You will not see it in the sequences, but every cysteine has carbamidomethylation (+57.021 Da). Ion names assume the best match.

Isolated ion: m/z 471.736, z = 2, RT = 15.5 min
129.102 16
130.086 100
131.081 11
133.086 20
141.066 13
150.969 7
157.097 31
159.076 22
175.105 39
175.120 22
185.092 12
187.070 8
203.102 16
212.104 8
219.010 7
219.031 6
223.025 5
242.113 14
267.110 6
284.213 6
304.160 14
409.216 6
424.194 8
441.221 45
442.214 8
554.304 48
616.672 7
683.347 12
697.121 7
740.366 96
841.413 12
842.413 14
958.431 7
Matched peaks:
175.120,y1
304.160,y2
441.221,y3
554.304,y4
683.347,y5
740.366,y6
841.413,y7
203.102,b2
424.194,y3-NH3
185.092,b2-H2O
242.113,b3-H2O
175.105,a2
131.081,internal TG-CO
141.066,internal TG-H2O
159.076,internal TG
187.070,internal GE
267.110,internal HE
Best hit: TTGELHER
Assignment confidence: 0.99
PTMs: none
Elemental formula: C38H63N13O15
From protein: Cytochrome D ubiquinol oxidase subunit II (cydB, B4ESR4)
Organism: Proteus mirabilis
Order not shown by the fragments: none

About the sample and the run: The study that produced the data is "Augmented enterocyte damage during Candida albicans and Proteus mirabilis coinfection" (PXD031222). The study's record names Candida albicans and Proteus mirabilis HI4320. Recorded for this sample: strain: HI4320; medium: KBM cell culture medium; treatment: none (unconditioned medium); time: 5 h. The proteins had been digested by trypsin. Instrument used: Q Exactive HF.